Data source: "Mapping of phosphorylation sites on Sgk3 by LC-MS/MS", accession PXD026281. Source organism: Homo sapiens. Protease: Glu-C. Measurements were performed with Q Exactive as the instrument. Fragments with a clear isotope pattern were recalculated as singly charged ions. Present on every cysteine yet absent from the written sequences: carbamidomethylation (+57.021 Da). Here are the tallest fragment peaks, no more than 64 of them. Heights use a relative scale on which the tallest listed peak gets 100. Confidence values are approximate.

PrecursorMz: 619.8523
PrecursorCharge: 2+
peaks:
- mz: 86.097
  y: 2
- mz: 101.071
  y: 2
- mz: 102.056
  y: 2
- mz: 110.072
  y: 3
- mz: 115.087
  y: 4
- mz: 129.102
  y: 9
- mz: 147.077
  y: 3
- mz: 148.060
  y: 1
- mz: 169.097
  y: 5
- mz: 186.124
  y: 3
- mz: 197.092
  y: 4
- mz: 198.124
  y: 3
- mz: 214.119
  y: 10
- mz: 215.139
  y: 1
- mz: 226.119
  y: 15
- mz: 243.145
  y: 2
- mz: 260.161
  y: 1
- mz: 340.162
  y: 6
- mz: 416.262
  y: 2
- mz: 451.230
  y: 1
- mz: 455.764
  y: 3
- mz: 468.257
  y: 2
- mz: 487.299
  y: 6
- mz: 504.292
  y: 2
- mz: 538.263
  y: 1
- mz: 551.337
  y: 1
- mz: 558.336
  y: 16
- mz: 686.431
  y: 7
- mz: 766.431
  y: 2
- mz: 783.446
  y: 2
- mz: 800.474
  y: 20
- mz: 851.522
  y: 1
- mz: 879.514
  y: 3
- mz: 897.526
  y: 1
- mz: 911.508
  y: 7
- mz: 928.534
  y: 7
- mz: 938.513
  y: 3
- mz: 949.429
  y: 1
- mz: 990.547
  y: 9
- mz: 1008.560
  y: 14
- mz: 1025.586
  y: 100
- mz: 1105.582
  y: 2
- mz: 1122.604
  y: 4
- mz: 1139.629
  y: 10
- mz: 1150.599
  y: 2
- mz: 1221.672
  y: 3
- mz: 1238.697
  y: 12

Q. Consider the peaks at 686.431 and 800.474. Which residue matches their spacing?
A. The peaks are 114.043 apart, matching asparagine (N) with residue mass 114.043.

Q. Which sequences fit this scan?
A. VNPQNKAARLQ - secure, 99%

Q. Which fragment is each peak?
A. {"y9": 1025.586, "y7": 800.474, "y5": 558.336, "internal-PQ": 226.119, "y9-NH3": 1008.560, "p": 1238.697, "b2": 214.119, "y10": 1139.629, "y8-NH3": 911.508, "y8": 928.534, "y6": 686.431, "y4": 487.299, "internal-NPQ": 340.162, "b2-NH3": 197.092, "y10-NH3": 1122.604, "a2": 186.124, "internal-PQ-CO": 198.124, "y1": 147.077, "imm L/I": 86.097, "internal-PQNK": 468.257, "y7-NH3": 783.446, "internal-NK": 243.145, "y3": 416.262, "imm Q": 101.071, "y2": 260.161}

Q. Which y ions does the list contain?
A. y1, y2, y3, y4, y5, y6, y7, y8, y9 and y10.

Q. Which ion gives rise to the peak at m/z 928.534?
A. That peak, m/z 928.534, is y8: the last 8 residues (QNKAARLQ), charge 1+.

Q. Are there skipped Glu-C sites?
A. None.

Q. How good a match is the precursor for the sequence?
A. The deviation from the calculated m/z of 619.8518 is +0.7 ppm.